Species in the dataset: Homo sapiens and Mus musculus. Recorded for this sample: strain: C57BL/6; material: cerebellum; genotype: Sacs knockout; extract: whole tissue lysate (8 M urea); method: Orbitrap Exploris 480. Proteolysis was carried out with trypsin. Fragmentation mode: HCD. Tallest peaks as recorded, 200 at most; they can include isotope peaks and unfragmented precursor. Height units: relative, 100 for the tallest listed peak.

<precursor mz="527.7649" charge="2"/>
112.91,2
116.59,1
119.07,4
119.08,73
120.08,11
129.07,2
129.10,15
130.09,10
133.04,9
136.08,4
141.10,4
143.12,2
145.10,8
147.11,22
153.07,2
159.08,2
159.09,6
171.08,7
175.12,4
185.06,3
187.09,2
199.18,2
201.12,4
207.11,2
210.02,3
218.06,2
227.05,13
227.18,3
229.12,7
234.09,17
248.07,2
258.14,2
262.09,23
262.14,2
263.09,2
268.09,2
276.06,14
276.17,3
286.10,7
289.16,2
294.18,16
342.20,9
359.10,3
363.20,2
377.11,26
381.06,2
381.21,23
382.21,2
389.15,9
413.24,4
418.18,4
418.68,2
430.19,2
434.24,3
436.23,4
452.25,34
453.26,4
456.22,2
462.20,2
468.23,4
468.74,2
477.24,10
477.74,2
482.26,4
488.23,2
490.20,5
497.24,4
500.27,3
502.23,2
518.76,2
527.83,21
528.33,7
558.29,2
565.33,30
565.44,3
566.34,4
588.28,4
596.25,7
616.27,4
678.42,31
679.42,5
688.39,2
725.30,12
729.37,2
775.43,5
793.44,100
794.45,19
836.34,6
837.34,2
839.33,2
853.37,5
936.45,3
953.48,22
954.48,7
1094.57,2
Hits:
1. TC[Carbamidomethyl]DLLASFK [0.99]
Error: -1.2 ppm
Bond coverage: 8 of 8
Precursor neutral mass: 1053.515 Da
Ions assigned: 120.08: immonium F, 129.10: y1-18, 130.09: y1-17, 133.04: immonium C(cam), 147.11: y1, 159.08: internal AS, 199.18: internal LL-28, 201.12: internal DL-28, 227.18: internal LL, 229.12: internal DL, 234.09: a2, 248.07: internal C[Carbamidomethyl]D-28, 262.09: b2, 263.09: b2 M+1, 276.06: internal C[Carbamidomethyl]D, 276.17: y2-18, 294.18: y2, 342.20: internal DLL, 359.10: b3-18, 363.20: y3-18, 377.11: b3, 381.21: y3, 389.15: internal C[Carbamidomethyl]DL, 413.24: internal DLLA, 434.24: y4-18, 452.25: y4, 453.26: y4 M+1, 462.20: a4, 468.23: y8-18^2+, 468.74: y8-18^2+ M+1, 477.24: y8^2+, 477.74: y8^2+ M+1, 490.20: b4, 518.76: prec-18^2+, 565.33: y5, 566.34: y5 M+1, 678.42: y6, 679.42: y6 M+1, 775.43: y7-18, 793.44: y7, 794.45: y7 M+1, 936.45: y8-17, 953.48: y8, 954.48: y8 M+1